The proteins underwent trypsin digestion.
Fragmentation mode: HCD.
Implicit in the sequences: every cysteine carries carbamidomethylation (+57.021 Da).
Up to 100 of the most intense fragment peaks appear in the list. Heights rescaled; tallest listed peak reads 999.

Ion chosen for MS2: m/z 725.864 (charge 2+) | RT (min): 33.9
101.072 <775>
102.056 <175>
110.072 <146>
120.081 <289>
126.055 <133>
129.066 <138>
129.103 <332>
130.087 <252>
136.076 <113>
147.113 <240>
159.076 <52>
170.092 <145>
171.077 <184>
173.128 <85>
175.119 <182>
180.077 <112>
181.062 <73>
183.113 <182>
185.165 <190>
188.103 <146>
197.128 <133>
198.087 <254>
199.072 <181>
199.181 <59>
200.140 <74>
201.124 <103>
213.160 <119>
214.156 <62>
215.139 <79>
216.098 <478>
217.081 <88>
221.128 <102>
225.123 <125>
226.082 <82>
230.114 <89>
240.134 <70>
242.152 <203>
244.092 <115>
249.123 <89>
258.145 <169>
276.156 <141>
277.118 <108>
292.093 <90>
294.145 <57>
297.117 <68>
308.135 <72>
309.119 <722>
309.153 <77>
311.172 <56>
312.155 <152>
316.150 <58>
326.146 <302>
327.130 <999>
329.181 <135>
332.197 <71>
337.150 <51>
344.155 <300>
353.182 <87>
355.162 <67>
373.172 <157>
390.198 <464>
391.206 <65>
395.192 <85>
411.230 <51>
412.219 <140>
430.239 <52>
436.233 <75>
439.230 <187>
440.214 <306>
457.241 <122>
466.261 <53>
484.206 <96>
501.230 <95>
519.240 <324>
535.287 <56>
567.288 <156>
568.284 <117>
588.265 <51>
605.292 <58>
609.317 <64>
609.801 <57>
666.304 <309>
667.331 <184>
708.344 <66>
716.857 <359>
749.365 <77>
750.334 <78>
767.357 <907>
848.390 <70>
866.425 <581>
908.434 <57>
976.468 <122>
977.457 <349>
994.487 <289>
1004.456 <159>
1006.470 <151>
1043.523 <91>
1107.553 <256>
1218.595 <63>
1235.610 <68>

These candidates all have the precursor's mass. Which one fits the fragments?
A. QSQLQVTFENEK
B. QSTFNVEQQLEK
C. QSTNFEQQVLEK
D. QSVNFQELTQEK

Best fit: A

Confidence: 99%
Marked peaks: {"a1+": 101.072, "immonium E": 102.056, "immonium F": 120.081, "y1-H2O+": 129.103, "y1-NH3+": 130.087, "y1+": 147.113, "internal-VT-CO": 173.128, "internal-VT-H2O": 183.113, "a2+": 188.103, "b2-H2O+": 198.087, "b2-NH3+": 199.072, "internal-VT": 201.124, "internal-QL-CO": 214.156, "b2+": 216.098, "internal-TF-CO": 221.128, "internal-EN-H2O": 226.082, "internal-QL": 242.152, "internal-EN": 244.092, "internal-TF": 249.123, "y2-H2O+": 258.145, "y2+": 276.156, "internal-FE": 277.118, "internal-SQL-H2O": 311.172, "b3-H2O+": 326.146, "b3-NH3+": 327.130, "internal-SQL": 329.181, "b3+": 344.155, "y3-NH3+": 373.172, "y3+": 390.198, "b4-H2O+": 439.230, "b4-NH3+": 440.214, "b4+": 457.241, "y4-H2O+": 501.230, "y4+": 519.240, "b5-H2O+": 567.288, "y10-H2O++": 609.317, "y10-NH3++": 609.801, "y5+": 666.304, "b6-NH3+": 667.331, "p-H2O++": 716.857, "y6-NH3+": 750.334, "y6+": 767.357, "y7+": 866.425, "y8-H2O+": 976.468, "y8-NH3+": 977.457, "y8+": 994.487, "b9-H2O+": 1043.523, "y9+": 1107.553, "y10-NH3+": 1218.595, "y10+": 1235.610}